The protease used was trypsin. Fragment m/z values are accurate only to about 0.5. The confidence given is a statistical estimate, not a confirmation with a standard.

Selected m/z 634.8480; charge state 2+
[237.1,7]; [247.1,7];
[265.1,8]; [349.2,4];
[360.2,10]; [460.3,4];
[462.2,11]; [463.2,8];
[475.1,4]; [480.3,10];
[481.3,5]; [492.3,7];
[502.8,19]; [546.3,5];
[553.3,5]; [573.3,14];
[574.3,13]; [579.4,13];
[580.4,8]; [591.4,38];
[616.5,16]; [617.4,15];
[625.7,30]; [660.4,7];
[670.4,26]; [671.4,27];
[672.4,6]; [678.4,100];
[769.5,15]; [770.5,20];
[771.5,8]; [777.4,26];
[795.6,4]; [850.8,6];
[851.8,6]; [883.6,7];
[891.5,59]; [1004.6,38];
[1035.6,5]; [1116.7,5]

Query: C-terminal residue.
Residue: lysine (K).

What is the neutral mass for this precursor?
Taking the proton mass 1.00728 off the m/z and then multiplying by 2 gives 1267.681 Da.

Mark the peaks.
237.1: a2+ | 247.1: b2-H2O+ | 265.1: b2+ | 360.2: b3-H2O+ | 475.1: b4-NH3+ | 492.3: b4+ | 502.8: y9++ | 553.3: y10++ | 573.3: b5-H2O+ or y5-H2O+ | 591.4: y5+ | 625.7: parent-H2O++ | 678.4: y6+ | 777.4: y7+ | 891.5: y8+ | 1004.6: y9+ | 1035.6: b9+

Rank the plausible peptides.
YTINVSPFLSK 99%

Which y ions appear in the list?
y5, y6, y7, y8, y9 and y10.

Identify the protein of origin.
Staphopain A (sspP, P65825), residues 128 to 138.

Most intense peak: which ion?
The ion y6+ gives the peak at m/z 678.4; it corresponds to the last 6 residues (SPFLSK), charge 1+.